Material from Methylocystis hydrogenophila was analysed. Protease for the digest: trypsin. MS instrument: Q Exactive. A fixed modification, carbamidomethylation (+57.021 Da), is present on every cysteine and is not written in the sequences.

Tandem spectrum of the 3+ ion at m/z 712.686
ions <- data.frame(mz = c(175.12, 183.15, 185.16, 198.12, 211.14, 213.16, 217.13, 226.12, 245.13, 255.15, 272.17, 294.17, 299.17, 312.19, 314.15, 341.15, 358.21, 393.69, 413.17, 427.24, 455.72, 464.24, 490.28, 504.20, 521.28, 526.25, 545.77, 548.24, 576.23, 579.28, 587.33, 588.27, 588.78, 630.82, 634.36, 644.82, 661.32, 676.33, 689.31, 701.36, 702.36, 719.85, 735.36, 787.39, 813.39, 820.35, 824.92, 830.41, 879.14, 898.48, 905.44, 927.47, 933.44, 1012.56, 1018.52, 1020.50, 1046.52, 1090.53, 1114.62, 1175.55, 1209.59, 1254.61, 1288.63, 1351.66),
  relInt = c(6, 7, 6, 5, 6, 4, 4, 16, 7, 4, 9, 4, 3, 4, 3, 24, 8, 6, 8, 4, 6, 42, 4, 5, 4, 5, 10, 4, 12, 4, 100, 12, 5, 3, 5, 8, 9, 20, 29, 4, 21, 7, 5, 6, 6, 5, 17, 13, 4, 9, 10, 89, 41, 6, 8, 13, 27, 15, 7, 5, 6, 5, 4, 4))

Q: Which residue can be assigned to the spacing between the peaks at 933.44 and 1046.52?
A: Gap of 113.08 observed, consistent with residue mass 113.08 for leucine or isoleucine (L/I).

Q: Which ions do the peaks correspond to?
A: 175.12 -> y(1), 272.17 -> y(2), 490.28 -> y(4), 587.33 -> y(5), 294.17 -> y(5)(2+), 702.36 -> y(6), 830.41 -> y(7), 927.47 -> y(8), 464.24 -> y(8)(2+), 1090.53 -> y(9), 545.77 -> y(9)(2+), 211.14 -> b(2), 526.25 -> b(5), 689.31 -> b(6), 933.44 -> b(8), 1046.52 -> b(9), 1209.59 -> b(10), 255.15 -> y(2)-17, 813.39 -> y(7)-17, 455.72 -> y(8)-17(2+), 1288.63 -> b(11)-18, 183.15 -> a(2), 312.19 -> a(3), 661.32 -> a(6), 905.44 -> a(8), 1018.52 -> a(9), 198.12 -> int. PQ-28, 217.13 -> int. PF-28, 226.12 -> int. PQ, 245.13 -> int. PF, 341.15 -> int. PQD, 358.21 -> int. PFI, 413.17 -> int. PEGE, 521.28 -> int. YPFI, 576.23 -> int. PEGEY

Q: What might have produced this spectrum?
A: LPEGEYPFIYPQDPFAPR
Probability: 99%
Looks chimeric with: AHELHFPLDDIIDGVATAPLSPPHPDFVQAMGR/5 at m/z 713.56, with 735.36 -> b(6), 1020.50 -> y(9), 1175.55 -> b(10), 1254.61 -> y(11), 1351.66 -> y(12)